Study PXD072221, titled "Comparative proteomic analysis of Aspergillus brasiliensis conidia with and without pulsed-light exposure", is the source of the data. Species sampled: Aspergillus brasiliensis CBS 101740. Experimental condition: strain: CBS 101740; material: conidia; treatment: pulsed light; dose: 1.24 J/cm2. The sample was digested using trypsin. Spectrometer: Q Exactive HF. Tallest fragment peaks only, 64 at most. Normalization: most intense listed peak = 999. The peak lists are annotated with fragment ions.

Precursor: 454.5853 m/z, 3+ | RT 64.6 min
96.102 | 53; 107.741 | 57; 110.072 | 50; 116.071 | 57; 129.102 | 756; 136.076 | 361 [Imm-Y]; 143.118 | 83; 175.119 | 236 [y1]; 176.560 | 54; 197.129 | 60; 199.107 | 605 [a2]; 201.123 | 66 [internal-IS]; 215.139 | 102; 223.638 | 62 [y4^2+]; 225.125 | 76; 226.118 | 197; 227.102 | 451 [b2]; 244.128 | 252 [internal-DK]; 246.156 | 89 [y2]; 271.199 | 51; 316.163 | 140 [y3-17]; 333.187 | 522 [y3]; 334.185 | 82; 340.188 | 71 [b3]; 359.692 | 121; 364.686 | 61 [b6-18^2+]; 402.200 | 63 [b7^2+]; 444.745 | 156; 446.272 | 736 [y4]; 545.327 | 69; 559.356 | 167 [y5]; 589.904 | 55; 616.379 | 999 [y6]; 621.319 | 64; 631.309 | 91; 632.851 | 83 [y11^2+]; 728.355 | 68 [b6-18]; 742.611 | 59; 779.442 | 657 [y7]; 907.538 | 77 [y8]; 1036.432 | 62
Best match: PELDKYGIISAR - confident, 99%
Modifications: none; Calculated mass: 1360.7351 Da; Mass error: -0.7 ppm; Share of listed intensity explained: 71%; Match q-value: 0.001; Organism: Aspergillus brasiliensis; Observed mass: 1360.734 Da; Peptide ends: one end was not made by the enzyme